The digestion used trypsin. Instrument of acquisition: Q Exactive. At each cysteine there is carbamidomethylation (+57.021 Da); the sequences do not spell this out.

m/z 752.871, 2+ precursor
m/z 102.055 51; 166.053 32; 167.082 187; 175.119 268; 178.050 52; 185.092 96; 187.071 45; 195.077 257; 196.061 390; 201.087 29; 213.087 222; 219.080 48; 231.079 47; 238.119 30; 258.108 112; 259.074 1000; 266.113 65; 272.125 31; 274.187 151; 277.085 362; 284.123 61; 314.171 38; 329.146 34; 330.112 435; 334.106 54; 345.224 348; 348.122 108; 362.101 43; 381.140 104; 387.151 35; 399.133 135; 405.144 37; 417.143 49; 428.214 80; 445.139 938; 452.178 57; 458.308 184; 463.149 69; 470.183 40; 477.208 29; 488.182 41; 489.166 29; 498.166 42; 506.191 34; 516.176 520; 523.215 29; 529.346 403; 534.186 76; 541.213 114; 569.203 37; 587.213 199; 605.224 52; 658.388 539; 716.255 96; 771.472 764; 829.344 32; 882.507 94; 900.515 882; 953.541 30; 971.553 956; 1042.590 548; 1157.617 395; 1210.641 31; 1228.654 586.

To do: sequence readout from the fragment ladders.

The 2+ precursor at m/z 752.871 corresponds to a neutral mass of 1503.727 Da.

From a start of water plus a proton (19.018), the y ions read from the C-terminal end:
y1 175.119: +156.101 = R
y2 274.187: +99.068 = V
y3 345.224: +71.037 = A
y4 458.308: +113.084 = L/I
y5 529.346: +71.038 = A
y6 658.388: +129.042 = E
y7 771.472: +113.084 = L/I
y8 900.515: +129.043 = E
y9 971.553: +71.038 = A
y10 1042.590: +71.037 = A
y11 1157.617: +115.027 = D
y12 1228.654: +71.037 = A
Remainder from the last y ion to MH+: 276.08 = a gap that could be E + M(+15.99)

b series, read from the N-terminus, beginning at a proton (1.007):
b2 277.085: +276.078 = a gap that could be E + M(+15.99)
b3 348.122: +71.037 = A
b4 463.149: +115.027 = D
b5 534.186: +71.037 = A
b6 605.224: +71.038 = A

That gives (276.078 Da)ADAAELEALAVR; these steps do not settle the rest. Mass does not tell L from I, so L stands for either.

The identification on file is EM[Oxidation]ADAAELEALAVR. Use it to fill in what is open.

276.078: EM[Oxidation], 276.078 by calculation
Whole peptide: calculated 1503.724 Da, measured 1503.727.

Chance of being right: 99%
Labelled peaks: 102.06 (a1) | 175.12 (y1) | 187.07 (int AD) | 201.09 (int AE) | 213.09 (b2-CH4SO) | 219.08 (int M[Oxidation]A) | 258.11 (int ADA) | 259.07 (b2-H2O) | 272.13 (int AAE) | 274.19 (y2) | 277.09 (b2) | 284.12 (b3-CH4SO) | 314.17 (int AEL) | 329.15 (int ADAA) | 330.11 (b3-H2O) | 334.11 (int M[Oxidation]AD) | 345.22 (y3) | 348.12 (b3) | 387.15 (int DAAE) | 405.14 (int M[Oxidation]ADA) | 445.14 (b4-H2O) | 458.31 (y4) | 463.15 (b4) | 506.19 (a5) | 516.18 (b5-H2O) | 529.35 (y5) | 534.19 (b5) | 587.21 (b6-H2O) | 605.22 (b6) | 658.39 (y6) | 716.26 (b7-H2O) | 771.47 (y7) | 829.34 (b8-H2O) | 882.51 (y8-H2O) | 900.52 (y8) | 953.54 (y9-H2O) | 971.55 (y9) | 1042.59 (y10) | 1157.62 (y11) | 1210.64 (y12-H2O) | 1228.65 (y12)